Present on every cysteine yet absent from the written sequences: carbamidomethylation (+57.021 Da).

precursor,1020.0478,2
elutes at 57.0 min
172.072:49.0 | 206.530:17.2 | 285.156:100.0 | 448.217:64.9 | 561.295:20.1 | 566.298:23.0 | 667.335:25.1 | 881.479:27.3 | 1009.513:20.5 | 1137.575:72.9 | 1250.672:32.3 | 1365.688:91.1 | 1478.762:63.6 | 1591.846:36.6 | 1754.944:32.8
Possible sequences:
  NGIYIIDLQQTLTYIDR	0.99
Chemical formula: C92H147N23O29 | Calculated mass: 2038.0735 Da | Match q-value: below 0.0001 | Species: Amycolatopsis mediterranei | Measured neutral mass: 2038.081 Da | Residues the ladder does not order: N1-G2, T11-L12, Y14-R17
Peak annotations:
172.072:49.0 "b2+" | 206.530:17.2 "?" | 285.156:100.0 "b3+" | 448.217:64.9 "b4+" | 561.295:20.1 "b5+" | 566.298:23.0 "y4+" | 667.335:25.1 "y5+" | 881.479:27.3 "y7+" | 1009.513:20.5 "y8+" | 1137.575:72.9 "y9+" | 1250.672:32.3 "y10+" | 1365.688:91.1 "y11+" | 1478.762:63.6 "y12+" | 1591.846:36.6 "y13+" | 1754.944:32.8 "y14+"

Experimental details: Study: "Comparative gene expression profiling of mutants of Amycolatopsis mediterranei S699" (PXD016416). The sample was sourced from Amycolatopsis mediterranei S699. The sample: material: cells. Protease used: trypsin. Spectra were acquired on Q Exactive.